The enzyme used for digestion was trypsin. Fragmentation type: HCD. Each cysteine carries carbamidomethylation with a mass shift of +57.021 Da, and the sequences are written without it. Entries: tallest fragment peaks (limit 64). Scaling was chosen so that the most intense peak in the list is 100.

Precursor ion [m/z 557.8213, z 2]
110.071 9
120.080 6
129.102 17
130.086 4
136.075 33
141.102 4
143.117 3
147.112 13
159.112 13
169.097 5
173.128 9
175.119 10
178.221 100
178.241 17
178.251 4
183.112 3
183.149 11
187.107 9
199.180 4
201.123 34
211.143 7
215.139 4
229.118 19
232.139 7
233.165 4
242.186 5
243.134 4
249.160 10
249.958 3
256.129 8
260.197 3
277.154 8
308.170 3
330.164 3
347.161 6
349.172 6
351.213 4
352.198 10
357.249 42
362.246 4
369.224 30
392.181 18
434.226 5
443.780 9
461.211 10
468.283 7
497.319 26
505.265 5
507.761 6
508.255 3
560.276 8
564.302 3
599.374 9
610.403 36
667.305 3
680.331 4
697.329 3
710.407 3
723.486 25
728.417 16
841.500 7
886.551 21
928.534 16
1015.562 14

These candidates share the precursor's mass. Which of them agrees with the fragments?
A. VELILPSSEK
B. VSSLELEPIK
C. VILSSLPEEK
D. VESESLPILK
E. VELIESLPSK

Option B. Looking at matched b and y ions, we get 3 for A, 9 for B, 3 for C, 4 for D and 3 for E.

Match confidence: secure, 99%
Labelled peaks: y1-H2O 129.10 | y1-NH3 130.09 | y1 147.11 | a2 159.11 | b2-H2O 169.10 | b2 187.11 | y2-H2O 242.19 | b3-H2O 256.13 | y2 260.20 | int SLE 330.16 | y3 357.25 | y4-H2O 468.28 | y5 599.37 | y6-H2O 710.41 | y6 728.42 | y7 841.50 | y8 928.53 | y9 1015.56
Further peaks fit a co-eluting peptide: DIYLLKPPR, 2+, precursor 557.83. Ions: y1 175.12 | b2 229.12 | y3 369.22 | b3 392.18 | y4 497.32 | b4 505.27 | y5 610.40 | y6 723.49 | y7 886.55